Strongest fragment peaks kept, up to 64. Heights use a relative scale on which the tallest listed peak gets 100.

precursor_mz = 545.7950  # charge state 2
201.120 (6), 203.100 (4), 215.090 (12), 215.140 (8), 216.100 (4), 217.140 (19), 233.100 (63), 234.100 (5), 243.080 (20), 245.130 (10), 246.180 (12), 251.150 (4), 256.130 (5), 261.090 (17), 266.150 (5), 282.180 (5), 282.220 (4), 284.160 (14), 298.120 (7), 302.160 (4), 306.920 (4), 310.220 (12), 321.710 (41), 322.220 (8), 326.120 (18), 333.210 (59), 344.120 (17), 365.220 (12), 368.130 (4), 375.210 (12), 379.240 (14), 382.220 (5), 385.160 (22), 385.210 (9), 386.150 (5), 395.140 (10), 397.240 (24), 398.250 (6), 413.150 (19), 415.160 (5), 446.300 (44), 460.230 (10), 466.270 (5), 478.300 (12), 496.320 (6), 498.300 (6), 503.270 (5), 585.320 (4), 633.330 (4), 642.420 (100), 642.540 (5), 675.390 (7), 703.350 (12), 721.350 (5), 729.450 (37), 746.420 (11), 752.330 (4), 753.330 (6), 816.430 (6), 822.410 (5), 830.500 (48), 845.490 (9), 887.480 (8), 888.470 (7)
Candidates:
* EMTSPVISVK (99%)
Mods: none
Elemental formula: C47H83N11O16S
Matched intensity: 52%
Backbone bonds with an ion: 6 of 9
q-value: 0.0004
Cleavage: one end was not made by the enzyme
Residues the ladder does not order: E1-M2, P5-V6, V9-K10
Labelled peaks: {"246.180": "y2", "333.210": "y3", "446.300": "y4", "642.420": "y6", "321.710": "y6(2+)", "729.450": "y7", "830.500": "y8", "261.090": "b2", "243.080": "b2-H2O", "233.100": "a2", "266.150": "int(SPV-H2O)", "284.160": "int(SPV)", "385.210": "int(TSPV)"}

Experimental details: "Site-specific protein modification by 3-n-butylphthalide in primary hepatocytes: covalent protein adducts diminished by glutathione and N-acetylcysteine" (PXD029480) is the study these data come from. Species sampled: Rattus norvegicus. Proteolysis was carried out with trypsin. Data were collected on Q Exactive HF-X.